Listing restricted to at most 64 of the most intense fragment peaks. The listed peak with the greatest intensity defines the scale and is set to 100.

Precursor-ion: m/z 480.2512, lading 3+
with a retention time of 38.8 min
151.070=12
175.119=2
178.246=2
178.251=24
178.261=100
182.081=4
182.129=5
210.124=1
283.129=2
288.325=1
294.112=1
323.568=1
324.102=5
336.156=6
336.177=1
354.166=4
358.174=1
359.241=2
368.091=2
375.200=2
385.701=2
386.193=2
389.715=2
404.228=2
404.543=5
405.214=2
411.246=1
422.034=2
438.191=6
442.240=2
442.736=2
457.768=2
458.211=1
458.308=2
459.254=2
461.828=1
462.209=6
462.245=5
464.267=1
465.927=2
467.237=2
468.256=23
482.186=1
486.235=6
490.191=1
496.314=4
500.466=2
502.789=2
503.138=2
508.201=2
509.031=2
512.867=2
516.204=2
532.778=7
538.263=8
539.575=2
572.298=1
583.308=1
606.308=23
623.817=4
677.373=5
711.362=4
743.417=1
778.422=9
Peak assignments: 175.119 is y1, 210.124 is b2-H2O, 358.174 is b3-NH3, 375.200 is b3, 385.701 is b6-H2O++, 386.193 is b6-NH3++, 404.228 is y6++, 404.543 is y9+++, 442.240 is b7-H2O++, 442.736 is b7-NH3++, 459.254 is y7-H2O++, 468.256 is y7++, 486.235 is b4-H2O, 532.778 is b8++, 538.263 is y4, 606.308 is y9++, 623.817 is b10-H2O++
Interpretation: QVFEQRIYAER
Estimated confidence: 0.99
Competing matches: n/a
Modified residues: none
Chemical formula: C64H99N19O19
Matched intensity: 27%
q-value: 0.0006
Source protein: Nucleus accumbens-associated protein 2 (NACC2, Q96BF6)
Residues: 489-499
Order not fixed by the main ion series: Q1-V2, R6-I7, A9-E10

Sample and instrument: The origin of the sample is Homo sapiens. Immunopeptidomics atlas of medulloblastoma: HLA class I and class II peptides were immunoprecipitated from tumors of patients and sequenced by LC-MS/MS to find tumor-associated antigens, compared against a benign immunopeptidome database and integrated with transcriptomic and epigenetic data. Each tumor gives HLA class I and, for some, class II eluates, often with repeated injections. Experimental condition: material: brain tumor tissue; clinical group: medulloblastoma; extract: HLA class I immunoprecipitation (W6/32). No protease digestion was performed before the peptides were measured. Instrument: Orbitrap Fusion Lumos (fragmentation by CID).